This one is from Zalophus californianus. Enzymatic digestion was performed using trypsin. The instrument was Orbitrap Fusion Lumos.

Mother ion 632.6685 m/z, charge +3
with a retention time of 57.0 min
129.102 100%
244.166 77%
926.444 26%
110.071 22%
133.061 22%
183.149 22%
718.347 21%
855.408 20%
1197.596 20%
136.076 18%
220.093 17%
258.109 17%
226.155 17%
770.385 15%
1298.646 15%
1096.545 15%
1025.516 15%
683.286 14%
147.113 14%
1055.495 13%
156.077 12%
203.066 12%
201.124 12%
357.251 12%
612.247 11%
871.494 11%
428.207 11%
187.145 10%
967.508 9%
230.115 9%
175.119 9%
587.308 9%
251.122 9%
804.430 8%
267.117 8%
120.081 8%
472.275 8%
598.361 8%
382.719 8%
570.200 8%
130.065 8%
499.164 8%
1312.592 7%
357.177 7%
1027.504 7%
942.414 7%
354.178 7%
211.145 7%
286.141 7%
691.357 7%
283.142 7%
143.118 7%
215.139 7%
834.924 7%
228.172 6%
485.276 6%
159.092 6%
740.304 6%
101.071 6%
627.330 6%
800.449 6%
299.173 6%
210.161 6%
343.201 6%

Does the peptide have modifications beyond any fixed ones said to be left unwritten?
Negative.

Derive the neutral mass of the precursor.
Taking the proton mass 1.00728 off the m/z and then multiplying by 3 gives 1894.984 Da.

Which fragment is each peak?
110.071 immonium H; 129.102 y1-H2O; 147.113 y1; 187.145 int LT-CO; 210.161 b2-H2O; 211.145 b2-NH3; 215.139 int LT; 226.155 y2-H2O; 228.172 b2; 244.166 y2; 258.109 int ADA; 286.141 int VAD; 343.201 int TAVA; 357.177 int VADA; 357.251 y3; 428.207 y7++; 472.275 y4; 485.276 b5; 499.164 int HMDD; 587.308 y5; 598.361 b6; 718.347 y6; 770.385 b15++; 800.449 b8; 834.924 y16++; 855.408 y7; 871.494 b9; 926.444 y8; 1025.516 y9; 1096.545 y10; 1197.596 y11; 1298.646 y12

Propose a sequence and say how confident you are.
KVADALTTAVAHMDDLPK (very high)

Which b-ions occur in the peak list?
b2, b5, b6, b8, b9 and b15.